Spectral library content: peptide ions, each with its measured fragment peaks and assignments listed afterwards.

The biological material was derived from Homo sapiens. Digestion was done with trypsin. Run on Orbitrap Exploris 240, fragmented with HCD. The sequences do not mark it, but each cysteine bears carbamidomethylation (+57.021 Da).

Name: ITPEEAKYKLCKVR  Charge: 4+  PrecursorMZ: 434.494
102.055 6 immonium E
110.071 17
112.087 6 immonium R-17
115.087 10
116.071 6
120.081 23
127.086 5
129.102 100
129.112 5 immonium R
130.086 7
136.075 28 immonium Y
141.102 9
142.122 26
143.117 14
145.097 8
147.112 9
152.107 4
158.092 8 y1-17
159.091 5
169.134 6
171.112 6
173.091 5
173.128 6
175.118 40 y1
187.143 52 a2
199.107 31
200.139 9
210.949 5
215.138 14 b2
227.102 23
246.155 5
251.150 4
262.149 6
263.633 5
274.187 8 y2
292.164 5
299.171 6
349.190 5
355.229 7
355.897 6
356.145 6 int(PEE)
402.285 6 y3
413.220 5
429.739 19
429.990 18 p-18^4+
437.249 7
453.920 4
454.584 6
459.588 19
459.922 25
469.264 5
469.591 8
474.233 4
475.261 9 y11^3+
483.781 10 y7^2+
492.247 5 int(EAKY)
492.765 6
497.934 17
501.942 7
507.612 39 y12^3+
526.262 6
528.772 4
529.620 5
529.955 9
530.287 11
532.338 19
535.626 60
535.961 71
538.952 5
539.990 5
541.630 4
542.298 13
545.285 4 y4-17
547.826 12 y8^2+
550.331 4
551.328 6
562.310 23 y4
582.374 5
583.346 12 y9^2+
583.851 13 y9^2+ isotope
595.807 5
610.827 7
638.858 10 y10-18^2+
640.351 5
647.866 27 y10^2+
666.346 6
667.896 5
675.397 25 y5
694.369 7
695.373 7
703.377 11 y11-18^2+
703.888 6
712.387 33 y11^2+
716.383 5
738.370 5
761.411 6
794.099 4
803.489 19 y6
843.413 4
966.556 15 y7
Confidence: 0.99

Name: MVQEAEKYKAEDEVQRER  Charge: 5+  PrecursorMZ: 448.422
101.071 3 immonium Q
102.055 6 immonium E
104.053 23 immonium M
110.072 2
117.102 5
120.081 3
129.102 31
130.086 2
136.075 6 immonium Y
140.070 3
149.023 3
149.045 3
151.041 2
158.100 9
167.055 11
168.055 6
169.052 8
170.096 4
173.092 4
175.119 9 y1
185.092 2
201.087 4
203.121 16 a2
211.107 3
213.087 2
223.063 8
225.042 3
225.061 4
226.043 4
227.040 3
228.134 3
230.113 2
231.116 2 b2
240.098 2
240.135 4
241.082 2
288.203 2
292.165 2
304.162 2 y2
340.150 3
343.017 4
344.014 5
344.199 4 y5^2+
345.994 3
359.027 10
360.028 28
361.026 62
362.026 100
363.024 37
390.222 3
408.720 14 y6^2+
429.087 3
430.089 8
431.085 5
432.087 24
433.084 11
435.219 2
438.716 8
438.818 8
439.022 8
439.218 10
439.424 2
466.232 9 y7^2+
467.227 6
474.900 3 y11^3+
493.992 3
494.244 3
498.245 14
498.494 23
498.745 20
511.926 3
517.601 7 y12^3+
518.755 2
519.255 2
519.955 5
530.512 2
530.754 5 y8^2+
538.259 6
554.610 4
560.616 3 y13^3+
566.273 19 y9^2+
572.289 2
584.296 5 y14^3+
615.967 2
621.302 10
627.308 7 y15^3+
627.643 11 y15^3+ isotope
630.318 12 y10^2+
657.984 2
658.314 3
663.992 4
664.321 14
670.331 3
711.852 16 y11^2+
713.346 3
775.896 6 y12^2+
840.416 3 y13^2+
840.928 2
875.944 2 y14^2+
876.440 3 y14^2+ isotope
Confidence: 0.99

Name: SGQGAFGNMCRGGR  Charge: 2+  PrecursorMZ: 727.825
101.071 68 immonium Q
110.071 19
112.087 25 immonium R-17
120.081 27 immonium F
129.102 26
130.097 13
132.651 13
136.021 19
145.060 28 b2
147.113 17
162.086 14
162.767 29
175.119 42 y1
186.087 23 int(GQ)
232.139 16 y2
273.119 29 b3
289.161 33 y3
294.639 15
299.135 19
312.131 18 b4-18
320.133 14
330.142 25 b4
354.585 16
356.156 17
391.196 20
401.178 16 b5
408.224 18
555.044 15
556.350 14
562.149 17
588.263 18 y5-17
591.759 25 y11^2+
682.311 21
682.826 25
712.820 17
713.321 17
717.846 22
718.822 34 p-18^2+
719.311 100 b8
828.546 17
833.343 25 y7-17
836.867 16
890.370 79 y8-17
1037.437 87 y9-17
1165.504 27 y11-17
1298.546 22
Confidence: 0.99